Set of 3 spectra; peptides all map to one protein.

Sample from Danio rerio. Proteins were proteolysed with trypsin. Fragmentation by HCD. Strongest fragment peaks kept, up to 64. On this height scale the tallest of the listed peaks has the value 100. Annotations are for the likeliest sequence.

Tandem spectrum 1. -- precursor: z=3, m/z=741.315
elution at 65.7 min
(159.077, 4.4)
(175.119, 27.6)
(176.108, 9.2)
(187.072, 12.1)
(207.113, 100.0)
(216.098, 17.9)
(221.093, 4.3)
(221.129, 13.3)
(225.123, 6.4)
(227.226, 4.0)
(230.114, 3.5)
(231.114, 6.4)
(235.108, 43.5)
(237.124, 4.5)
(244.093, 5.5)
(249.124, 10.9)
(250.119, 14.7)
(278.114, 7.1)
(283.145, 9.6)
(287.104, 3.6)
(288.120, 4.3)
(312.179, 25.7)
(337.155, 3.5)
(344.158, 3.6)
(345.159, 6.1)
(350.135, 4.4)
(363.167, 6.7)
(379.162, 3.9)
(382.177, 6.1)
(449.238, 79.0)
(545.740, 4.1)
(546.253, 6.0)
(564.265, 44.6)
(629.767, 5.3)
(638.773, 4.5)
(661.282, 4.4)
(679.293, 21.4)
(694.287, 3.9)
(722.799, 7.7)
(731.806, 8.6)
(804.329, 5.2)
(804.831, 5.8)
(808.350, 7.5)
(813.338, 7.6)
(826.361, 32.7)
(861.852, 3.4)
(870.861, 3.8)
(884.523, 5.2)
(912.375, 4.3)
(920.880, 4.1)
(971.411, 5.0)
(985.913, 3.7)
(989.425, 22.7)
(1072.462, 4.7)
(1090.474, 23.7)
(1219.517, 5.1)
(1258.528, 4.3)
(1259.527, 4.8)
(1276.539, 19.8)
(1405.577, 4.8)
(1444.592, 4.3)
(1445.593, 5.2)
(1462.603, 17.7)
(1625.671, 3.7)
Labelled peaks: y1+ (175.12); y2+ (312.18); y3+ (449.24); y3++ (225.12); y4+ (564.27); y5+ (679.29); y6+ (826.36); y7+ (989.43); y8+ (1090.47); y8++ (545.74); y9+ (1219.52); y10+ (1276.54); y10++ (638.77); y11+ (1405.58); y12+ (1462.60); y12++ (731.81); y13+ (1625.67); y13++ (813.34); y15++ (920.88); b2+ (235.11); b3+ (382.18); y4-H2O+ (546.25); y5-H2O+ (661.28); y6-H2O+ (808.35); y7-H2O+ (971.41); y8-H2O+ (1072.46); y10-H2O+ (1258.53); y10-H2O++ (629.77); y11-H2O++ (694.29); y12-H2O+ (1444.59); y12-H2O++ (722.80); y13-H2O++ (804.33); y13-NH3++ (804.83); y14-NH3++ (861.85); y15-NH3++ (912.38); y16-NH3++ (985.91); a2+ (207.11); int GE-CO (159.08); int GE (187.07); int TN (216.10); int YG (221.09); int FT-CO (221.13); int FT-H2O (231.11); int GEG (244.09); int FT (249.12); int NY-CO (250.12); int NY (278.11); int GET (288.12); int FTN-H2O (345.16); int YGE (350.14); int FTN (363.17); int TNY (379.16); y10-H2O+ isotope (1259.53); y12-H2O+ isotope (1445.59)
Best match: AYFTNYGEGETYFDN[+0.9840]HHR (firm, 99%)

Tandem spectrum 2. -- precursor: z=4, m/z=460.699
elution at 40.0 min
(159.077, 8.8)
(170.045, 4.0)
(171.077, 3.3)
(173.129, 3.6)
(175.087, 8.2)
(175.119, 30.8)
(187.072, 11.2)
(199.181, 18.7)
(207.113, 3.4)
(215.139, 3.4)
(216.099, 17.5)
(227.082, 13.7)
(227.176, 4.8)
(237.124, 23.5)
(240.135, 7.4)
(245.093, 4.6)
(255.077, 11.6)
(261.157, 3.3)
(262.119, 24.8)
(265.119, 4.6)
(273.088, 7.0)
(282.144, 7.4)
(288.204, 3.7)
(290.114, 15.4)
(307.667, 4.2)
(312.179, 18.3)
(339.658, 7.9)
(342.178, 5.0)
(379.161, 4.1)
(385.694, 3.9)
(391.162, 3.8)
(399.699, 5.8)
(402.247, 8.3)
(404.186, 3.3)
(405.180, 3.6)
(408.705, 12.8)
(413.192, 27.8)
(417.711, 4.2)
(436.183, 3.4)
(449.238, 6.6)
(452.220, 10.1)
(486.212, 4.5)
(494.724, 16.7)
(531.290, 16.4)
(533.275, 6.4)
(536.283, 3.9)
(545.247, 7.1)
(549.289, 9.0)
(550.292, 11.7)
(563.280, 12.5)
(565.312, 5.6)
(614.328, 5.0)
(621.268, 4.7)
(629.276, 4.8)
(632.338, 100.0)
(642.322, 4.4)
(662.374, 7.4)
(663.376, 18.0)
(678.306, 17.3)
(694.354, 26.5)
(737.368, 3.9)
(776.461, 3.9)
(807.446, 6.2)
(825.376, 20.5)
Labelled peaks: y1+ (175.12); y2+ (312.18); y3+ (449.24); y4+ (563.28); y4++ (282.14); y5+ (678.31); y5++ (339.66); y6+ (825.38); y6++ (413.19); y7++ (494.72); y8++ (545.25); b2+ (216.10); b3+ (379.16); b4+ (436.18); y6-H2O++ (404.19); y7-NH3++ (486.21); y10-H2O++ (629.28)
Best match: TNYGEGETYFDNHHR (firm, 99%)

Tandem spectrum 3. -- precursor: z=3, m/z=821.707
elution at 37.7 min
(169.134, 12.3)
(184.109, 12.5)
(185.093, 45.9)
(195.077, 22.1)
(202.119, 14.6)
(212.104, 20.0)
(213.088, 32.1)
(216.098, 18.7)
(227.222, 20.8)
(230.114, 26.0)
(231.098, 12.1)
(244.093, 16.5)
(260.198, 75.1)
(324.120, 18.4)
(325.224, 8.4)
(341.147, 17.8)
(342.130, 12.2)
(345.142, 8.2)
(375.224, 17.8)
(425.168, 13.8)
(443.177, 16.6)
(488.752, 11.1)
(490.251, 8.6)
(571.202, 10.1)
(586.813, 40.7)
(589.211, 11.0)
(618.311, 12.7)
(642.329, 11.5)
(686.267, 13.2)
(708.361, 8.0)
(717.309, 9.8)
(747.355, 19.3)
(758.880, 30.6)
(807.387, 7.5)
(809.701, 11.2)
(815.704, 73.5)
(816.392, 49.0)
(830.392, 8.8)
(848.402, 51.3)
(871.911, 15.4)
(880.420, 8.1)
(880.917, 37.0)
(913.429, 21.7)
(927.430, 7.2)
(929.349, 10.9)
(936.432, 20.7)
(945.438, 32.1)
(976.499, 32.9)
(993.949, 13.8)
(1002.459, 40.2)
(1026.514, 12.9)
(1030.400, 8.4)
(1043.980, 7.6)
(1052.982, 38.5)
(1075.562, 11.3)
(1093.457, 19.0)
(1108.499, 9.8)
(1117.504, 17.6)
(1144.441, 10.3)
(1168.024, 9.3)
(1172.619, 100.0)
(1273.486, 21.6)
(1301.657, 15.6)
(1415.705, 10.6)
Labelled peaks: y2+ (260.20); y3+ (375.22); y4+ (490.25); y5+ (618.31); y6+ (747.36); y7+ (848.40); y8+ (976.50); y8++ (488.75); y9+ (1075.56); y10+ (1172.62); y10++ (586.81); y11+ (1301.66); y12+ (1415.71); y12++ (708.36); y13++ (758.88); y14++ (816.39); y15++ (880.92); y16++ (945.44); y17++ (1002.46); y18++ (1052.98); y19++ (1117.50); y20++ (1168.02); b2+ (230.11); y7-H2O+ (830.39); y11-H2O++ (642.33); y14-H2O++ (807.39); y15-H2O++ (871.91); y16-H2O++ (936.43); y17-NH3++ (993.95); y18-H2O++ (1043.98); y19-H2O++ (1108.50); b2-H2O+ (212.10); b2-NH3+ (213.09); b3-H2O+ (341.15); b3-NH3+ (342.13); b4-NH3+ (443.18); b6-NH3+ (686.27); b8-H2O+ (929.35); b9-H2O+ (1030.40); b10-H2O+ (1144.44); b11-H2O+ (1273.49); b19-H2O++ (1093.46); a2+ (202.12); parent-H2O+++ (815.70); int TN (216.10); int TE (231.10); int NE (244.09); int PVK (325.22); int ETN (345.14)
Best match: QTETNEEN[+0.9840]TNEPVKTEQDDLK (firm, 98%)

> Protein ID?
Zygote arrest protein 1 (zar1, Q7T3T8).

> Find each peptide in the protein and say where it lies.
AYFTNYGEGETYFDNHHR (34-51), TNYGEGETYFDNHHR (37-51), QTETNEENTNEPVKTEQDDLK (198-218).

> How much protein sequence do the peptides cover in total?
12% of the sequence (39 out of 329 residues).